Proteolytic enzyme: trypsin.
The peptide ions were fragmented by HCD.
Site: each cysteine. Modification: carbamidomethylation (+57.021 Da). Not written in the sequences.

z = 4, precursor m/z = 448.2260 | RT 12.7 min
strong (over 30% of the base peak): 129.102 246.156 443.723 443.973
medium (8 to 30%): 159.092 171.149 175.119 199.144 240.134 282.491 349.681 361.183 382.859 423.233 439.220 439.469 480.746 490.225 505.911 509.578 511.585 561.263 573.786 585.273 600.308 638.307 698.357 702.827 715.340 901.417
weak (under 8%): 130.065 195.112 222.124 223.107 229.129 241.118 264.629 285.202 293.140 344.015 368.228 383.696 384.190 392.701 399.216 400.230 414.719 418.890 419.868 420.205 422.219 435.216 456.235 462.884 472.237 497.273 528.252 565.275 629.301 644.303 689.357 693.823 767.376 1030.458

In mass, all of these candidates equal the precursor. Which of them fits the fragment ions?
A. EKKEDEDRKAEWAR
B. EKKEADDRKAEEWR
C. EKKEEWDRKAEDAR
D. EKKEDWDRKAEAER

C

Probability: 99%
Fragment matches:
175.119	y1
246.156	y2
361.183	y3
490.225	y4
561.263	y5
689.357	y6
423.233	y7++
282.491	y7+++
480.746	y8++
573.786	y9++
382.859	y9+++
638.307	y10++
702.827	y11++
511.585	y12+++
229.129	y2-NH3
414.719	y7-NH3++
472.237	y8-NH3++
565.275	y9-NH3++
629.301	y10-H2O++
693.823	y11-H2O++
240.134	b2-H2O
241.118	b2-NH3
368.228	b3-H2O
497.273	b4-H2O
443.723	precursor-H2O++++
443.973	precursor-NH3++++
285.202	internal RK
400.230	internal DRK
159.092	imm W